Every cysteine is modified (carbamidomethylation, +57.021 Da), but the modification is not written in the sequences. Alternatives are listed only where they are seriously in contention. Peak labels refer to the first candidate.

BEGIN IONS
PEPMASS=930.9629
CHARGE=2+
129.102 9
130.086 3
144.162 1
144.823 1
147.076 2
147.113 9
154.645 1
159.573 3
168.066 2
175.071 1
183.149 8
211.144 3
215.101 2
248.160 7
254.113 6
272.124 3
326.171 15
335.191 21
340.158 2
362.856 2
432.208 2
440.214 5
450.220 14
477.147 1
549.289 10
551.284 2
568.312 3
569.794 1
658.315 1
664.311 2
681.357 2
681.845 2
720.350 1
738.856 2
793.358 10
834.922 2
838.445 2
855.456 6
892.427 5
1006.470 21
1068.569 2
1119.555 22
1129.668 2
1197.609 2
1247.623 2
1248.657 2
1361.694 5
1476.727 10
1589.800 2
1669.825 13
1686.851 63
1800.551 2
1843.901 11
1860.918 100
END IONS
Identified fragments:
147.11,y1 +K
248.16,y2 +T
335.19,y3 +S
450.22,y4 +D
549.29,y5 +V
664.31,y6 +D
793.36,y7 +E
892.43,y8 +V
1006.47,y9 +N
1119.56,y10 +L
1361.69,y12 +NK
1476.73,y13 +D
738.86,y13^2
1589.80,y14 +L
1686.85,y15 +P
175.07,b2 +SS
272.12,b3 +P
855.46,b8
1068.57,b10 +NV
1197.61,b11 +E
129.10,y1-18
130.09,y1-17
432.21,y4-18
1669.83,y15-17
834.92,y15-18^2
254.11,b3-18
147.08,a2
1860.92,precursor
183.15,int. PL-28
211.14,int. PL
215.10,int. DV
326.17,int. PLD
440.21,int. PLDN
568.31,int. PLDNK
ID: SSPLDNKLNVEDVDSTK
Confidence: 0.99
Modifications: none | Elemental formula: C77H129N21O32 | Intensity explained: 90% | Cleavages seen: 14 of 16 | From protein: Secretogranin-3 (SCG3, Q8WXD2) | Protein positions: 96-112 | Neutral mass: 1859.911 Da | Stretches of unproven order: N6-K7

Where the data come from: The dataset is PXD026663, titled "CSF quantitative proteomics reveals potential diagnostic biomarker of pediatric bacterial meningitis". This one is from Homo sapiens. Sample details: material: cerebrospinal fluid. Digestion protease: trypsin. Instrument of acquisition: Q Exactive. Note that fragments of known charge are reported as if singly charged.